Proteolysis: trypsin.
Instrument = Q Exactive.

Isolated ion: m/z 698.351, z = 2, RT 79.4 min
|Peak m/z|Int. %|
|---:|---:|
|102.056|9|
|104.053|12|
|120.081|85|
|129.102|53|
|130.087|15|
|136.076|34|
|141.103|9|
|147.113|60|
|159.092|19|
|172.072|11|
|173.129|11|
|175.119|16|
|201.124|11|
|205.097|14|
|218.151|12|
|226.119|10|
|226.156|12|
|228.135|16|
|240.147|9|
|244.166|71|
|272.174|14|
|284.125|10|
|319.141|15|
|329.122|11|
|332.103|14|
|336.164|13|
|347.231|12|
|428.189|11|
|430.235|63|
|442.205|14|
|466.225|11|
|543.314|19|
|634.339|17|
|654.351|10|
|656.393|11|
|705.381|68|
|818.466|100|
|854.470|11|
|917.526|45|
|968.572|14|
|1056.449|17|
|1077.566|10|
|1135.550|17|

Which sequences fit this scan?
FGNC[Carbamidomethyl]VIASEATVK
Estimated probability: 99%

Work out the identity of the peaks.
818.466 = y8; 120.081 = F immonium; 705.381 = y7; 147.113 = y1; 129.102 = y1-18; 917.526 = y9; 634.339 = y6; 319.141 = b3; 130.087 = y1-17; 332.103 = internal-GNC[Carbamidomethyl]; 205.097 = b2; 347.231 = y3; 201.124 = internal-TV; 172.072 = internal-GN; 173.129 = internal-TV-28; 1077.566 = y10; 102.056 = E immonium